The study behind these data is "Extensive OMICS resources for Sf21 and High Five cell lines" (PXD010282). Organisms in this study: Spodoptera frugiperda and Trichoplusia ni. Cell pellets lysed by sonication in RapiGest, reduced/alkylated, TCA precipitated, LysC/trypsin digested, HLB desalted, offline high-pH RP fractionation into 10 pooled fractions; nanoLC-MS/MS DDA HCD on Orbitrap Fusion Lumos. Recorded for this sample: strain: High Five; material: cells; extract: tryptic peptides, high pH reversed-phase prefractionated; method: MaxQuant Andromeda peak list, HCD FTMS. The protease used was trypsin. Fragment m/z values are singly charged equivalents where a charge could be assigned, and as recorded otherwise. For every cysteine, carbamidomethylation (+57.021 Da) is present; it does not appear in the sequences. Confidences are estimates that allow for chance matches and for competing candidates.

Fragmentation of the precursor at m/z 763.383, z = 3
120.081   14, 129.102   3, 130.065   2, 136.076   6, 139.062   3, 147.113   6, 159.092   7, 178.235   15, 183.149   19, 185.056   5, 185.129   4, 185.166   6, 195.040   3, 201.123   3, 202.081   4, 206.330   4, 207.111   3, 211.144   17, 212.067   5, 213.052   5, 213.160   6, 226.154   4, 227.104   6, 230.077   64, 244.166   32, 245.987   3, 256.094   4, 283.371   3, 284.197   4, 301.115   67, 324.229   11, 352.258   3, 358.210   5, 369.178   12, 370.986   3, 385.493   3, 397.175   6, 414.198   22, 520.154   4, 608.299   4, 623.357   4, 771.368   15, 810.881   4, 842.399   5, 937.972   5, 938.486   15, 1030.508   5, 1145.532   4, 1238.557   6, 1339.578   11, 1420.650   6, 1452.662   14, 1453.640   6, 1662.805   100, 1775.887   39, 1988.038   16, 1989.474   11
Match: DNALVLPILTADSTAYSYNPK with a sodium ion in place of a proton (+21.982 Da) (unlocalised) - fairly confident
Measured neutral mass: 2287.127 Da
Explained peaks:
147.11  y1
244.17  y2
358.21  y3
608.30  y5
771.37  y6
842.40  y7
1339.58  y12
1452.66  y13
1662.81  y15
1775.89  y16
937.97  y17++
1988.04  y18
230.08  b2
301.12  b3
414.20  b4
129.10  y1-H2O
226.15  y2-H2O
212.07  b2-H2O
213.05  b2-NH3
397.18  b4-NH3
202.08  a2
183.15  int(LP-CO)
185.13  int(AL)
185.17  int(LV-CO)
211.14  int(LP)
213.16  int(LV)
284.20  int(ALV)
324.23  int(LPI)
136.08  Y immonium